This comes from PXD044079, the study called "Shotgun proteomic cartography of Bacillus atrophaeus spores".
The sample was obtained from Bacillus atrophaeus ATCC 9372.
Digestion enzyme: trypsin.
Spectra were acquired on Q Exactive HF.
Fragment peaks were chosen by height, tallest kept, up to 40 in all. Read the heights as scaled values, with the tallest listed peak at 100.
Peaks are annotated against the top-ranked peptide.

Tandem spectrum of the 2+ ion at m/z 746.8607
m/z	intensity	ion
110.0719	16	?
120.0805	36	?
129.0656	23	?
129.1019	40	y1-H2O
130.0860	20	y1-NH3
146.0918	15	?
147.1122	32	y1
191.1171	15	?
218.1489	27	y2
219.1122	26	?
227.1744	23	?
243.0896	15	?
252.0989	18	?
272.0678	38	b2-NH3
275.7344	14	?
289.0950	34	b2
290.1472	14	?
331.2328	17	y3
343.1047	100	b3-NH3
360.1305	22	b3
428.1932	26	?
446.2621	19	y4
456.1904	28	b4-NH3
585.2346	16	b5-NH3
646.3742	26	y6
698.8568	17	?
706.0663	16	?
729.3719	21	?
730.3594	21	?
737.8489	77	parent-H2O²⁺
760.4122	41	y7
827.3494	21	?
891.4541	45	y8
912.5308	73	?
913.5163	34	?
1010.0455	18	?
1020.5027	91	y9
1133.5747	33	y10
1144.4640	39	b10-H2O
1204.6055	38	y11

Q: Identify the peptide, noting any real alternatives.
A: QC[Carbamidomethyl]AIEMNSLDLAK
Assignment confidence: very strong

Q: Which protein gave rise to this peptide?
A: Glutaminase (glsA, A0ABM5LVY8), residues 196 to 208.

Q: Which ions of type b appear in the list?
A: b2 and b3.

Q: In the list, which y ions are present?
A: y1, y2, y3, y4, y6, y7, y8, y9, y10 and y11.